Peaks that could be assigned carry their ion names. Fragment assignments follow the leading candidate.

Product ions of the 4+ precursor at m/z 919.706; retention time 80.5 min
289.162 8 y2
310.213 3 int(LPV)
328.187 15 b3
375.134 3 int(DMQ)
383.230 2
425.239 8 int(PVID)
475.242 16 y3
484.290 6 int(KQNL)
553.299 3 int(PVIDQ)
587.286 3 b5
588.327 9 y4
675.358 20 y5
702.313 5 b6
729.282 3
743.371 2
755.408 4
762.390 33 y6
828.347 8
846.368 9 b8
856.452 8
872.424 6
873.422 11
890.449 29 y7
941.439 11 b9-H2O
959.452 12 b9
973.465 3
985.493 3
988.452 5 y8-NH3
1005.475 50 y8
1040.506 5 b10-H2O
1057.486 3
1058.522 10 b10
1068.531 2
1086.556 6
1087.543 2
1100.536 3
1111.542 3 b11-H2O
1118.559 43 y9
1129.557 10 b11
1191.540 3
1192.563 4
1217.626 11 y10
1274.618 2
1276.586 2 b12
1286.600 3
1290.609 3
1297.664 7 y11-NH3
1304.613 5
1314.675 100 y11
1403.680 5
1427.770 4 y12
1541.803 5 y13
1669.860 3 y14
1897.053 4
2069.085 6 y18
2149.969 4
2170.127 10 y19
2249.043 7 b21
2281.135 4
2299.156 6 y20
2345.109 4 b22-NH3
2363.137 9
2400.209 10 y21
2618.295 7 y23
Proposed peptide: VLDMQDGSIVAM[+15.9949]TETGDVKQNLPVIDQSSLWNR 0.99
Chemical formula: C156H255N43O55S2
Matched intensity: 82%
Bonds covered: 24 of 32
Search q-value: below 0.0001
Source protein: Translation elongation factor IF5A C-terminal domain-containing protein (SMACR_01601, A0A8S8ZZ67)
Protein positions: 108-140

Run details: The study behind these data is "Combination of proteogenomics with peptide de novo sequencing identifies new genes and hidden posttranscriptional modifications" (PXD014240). The sample under study is from Sordaria macrospora. Sample conditions: strain: R19027 (wild type); genotype: wild type; genome: PRJNA391581; material: mycelium; time: 7 days; medium: BMM liquid medium; method: trypsin digestion, pH 8. Digestion was done with trypsin.